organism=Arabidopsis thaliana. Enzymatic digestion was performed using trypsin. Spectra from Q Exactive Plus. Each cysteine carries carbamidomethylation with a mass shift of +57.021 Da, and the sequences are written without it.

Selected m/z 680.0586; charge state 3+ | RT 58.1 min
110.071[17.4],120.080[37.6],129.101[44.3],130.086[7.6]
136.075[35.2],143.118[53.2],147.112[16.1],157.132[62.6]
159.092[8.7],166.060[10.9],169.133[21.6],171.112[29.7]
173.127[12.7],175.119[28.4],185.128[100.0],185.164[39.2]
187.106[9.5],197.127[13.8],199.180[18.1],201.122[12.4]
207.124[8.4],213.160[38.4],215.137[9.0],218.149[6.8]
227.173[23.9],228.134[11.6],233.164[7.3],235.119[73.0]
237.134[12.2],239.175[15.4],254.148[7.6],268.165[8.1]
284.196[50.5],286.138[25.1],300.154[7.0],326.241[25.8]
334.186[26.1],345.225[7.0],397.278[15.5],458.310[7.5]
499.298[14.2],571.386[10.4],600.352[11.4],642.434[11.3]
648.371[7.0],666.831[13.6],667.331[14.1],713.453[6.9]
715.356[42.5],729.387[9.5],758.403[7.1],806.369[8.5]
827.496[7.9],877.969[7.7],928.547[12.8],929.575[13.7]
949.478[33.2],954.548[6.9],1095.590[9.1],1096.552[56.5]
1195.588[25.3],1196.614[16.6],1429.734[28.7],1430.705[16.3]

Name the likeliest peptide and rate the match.
LAVLLVPHVFGYETPNLR [99%]

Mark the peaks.
ion	m/z
H immonium	110.071
F immonium	120.080
Y immonium	136.075
internal AV-CO	143.118
a2	157.132
internal VP-CO	169.133
internal AV	171.112
y1	175.119
b2	185.128
internal VL-CO	185.164
internal VP	197.127
internal LL-CO	199.180
internal PH-CO	207.124
internal VL	213.160
internal LL	227.173
internal NL	228.134
internal PH	235.119
internal HV	237.134
b3	284.196
internal VLL	326.241
internal VPH	334.186
b4	397.278
y4	499.298
y5	600.352
y11++	666.831
y11++ isotope	667.331
y12++	715.356
y6	729.387
y15++	877.969
y8	949.478
y9	1096.552
y10	1195.588
y12	1429.734

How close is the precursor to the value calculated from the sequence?
Using the theoretical m/z of 680.0543, one obtains an error of +6.3 ppm.

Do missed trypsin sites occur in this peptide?
The peptide contains none.

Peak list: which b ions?
b2, b3 and b4.

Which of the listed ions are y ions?
y1, y4, y5, y6, y8, y9, y10, y11, y12 and y15.